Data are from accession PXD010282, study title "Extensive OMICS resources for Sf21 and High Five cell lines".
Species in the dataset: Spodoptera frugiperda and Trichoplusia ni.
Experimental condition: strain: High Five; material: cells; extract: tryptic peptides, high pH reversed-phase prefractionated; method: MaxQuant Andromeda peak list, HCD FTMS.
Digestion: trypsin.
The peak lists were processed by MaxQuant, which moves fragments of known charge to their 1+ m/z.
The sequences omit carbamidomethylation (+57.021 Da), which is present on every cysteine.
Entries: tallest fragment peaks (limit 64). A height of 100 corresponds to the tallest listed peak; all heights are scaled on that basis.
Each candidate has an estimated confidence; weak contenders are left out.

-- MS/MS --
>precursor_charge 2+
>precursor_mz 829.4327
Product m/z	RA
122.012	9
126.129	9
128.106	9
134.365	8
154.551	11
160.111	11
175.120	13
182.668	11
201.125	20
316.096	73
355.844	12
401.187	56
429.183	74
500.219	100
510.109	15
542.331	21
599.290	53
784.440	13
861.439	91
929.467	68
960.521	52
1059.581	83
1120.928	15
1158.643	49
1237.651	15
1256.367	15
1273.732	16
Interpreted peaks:
* 175.120 = y1
* 861.439 = y8
* 960.521 = y9
* 1059.581 = y10
* 1158.643 = y11
* 316.096 = b3
* 429.183 = b4
* 500.219 = b5
* 599.290 = b6
* 401.187 = a4
* 201.125 = internal SI
Likeliest peptide: [-18.0106]-EGM[+15.9949]IAVVVGSITNDVR
Match confidence: low, 40%
Runners-up: none in contention
Observed mass: 1656.851 Da